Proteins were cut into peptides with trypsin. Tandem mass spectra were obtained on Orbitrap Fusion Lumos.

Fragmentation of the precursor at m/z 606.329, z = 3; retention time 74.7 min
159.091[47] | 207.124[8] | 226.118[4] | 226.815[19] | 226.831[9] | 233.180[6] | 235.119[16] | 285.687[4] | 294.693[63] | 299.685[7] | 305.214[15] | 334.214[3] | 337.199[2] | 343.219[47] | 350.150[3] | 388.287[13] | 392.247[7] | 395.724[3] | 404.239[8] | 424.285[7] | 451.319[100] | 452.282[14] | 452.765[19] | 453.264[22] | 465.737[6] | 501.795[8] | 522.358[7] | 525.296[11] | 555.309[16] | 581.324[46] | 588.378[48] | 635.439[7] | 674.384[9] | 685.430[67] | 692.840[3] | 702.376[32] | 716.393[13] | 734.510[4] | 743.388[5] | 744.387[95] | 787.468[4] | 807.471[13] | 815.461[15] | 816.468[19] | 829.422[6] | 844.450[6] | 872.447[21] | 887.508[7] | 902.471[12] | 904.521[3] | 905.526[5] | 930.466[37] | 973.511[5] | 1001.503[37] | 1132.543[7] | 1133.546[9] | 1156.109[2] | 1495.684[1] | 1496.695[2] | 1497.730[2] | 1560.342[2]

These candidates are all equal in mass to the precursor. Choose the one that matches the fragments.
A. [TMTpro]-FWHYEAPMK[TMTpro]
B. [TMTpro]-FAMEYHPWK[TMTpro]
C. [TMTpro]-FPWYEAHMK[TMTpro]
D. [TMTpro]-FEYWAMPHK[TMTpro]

D, i.e. [TMTpro]-FEYWAMPHK[TMTpro]. Ion types: b and y; matched: 2 for A, 2 for B, 3 for C and 13 for D.

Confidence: 99%
Fragment ions:
451.319 y1
744.387 b3
685.430 y3
294.693 y2²⁺
588.378 y2
343.219 y3²⁺
159.091 imm W
581.324 b2
1001.503 b5
930.466 b4
816.468 y4
235.119 int PH
305.214 cleaved tag
452.282 b1
716.393 a3
902.471 a4
1133.546 b6 iso1
207.124 int PH-CO
1132.543 b6
887.508 y5
424.285 a1
973.511 a5
350.150 int YW
Probable co-eluting peptide: [TMTpro]-SYFIPPPQMK[TMTpro], 3+, precursor 606.02. Ions: b2 555.309, b3 702.376, y4 807.471, b4 815.461, y5 904.521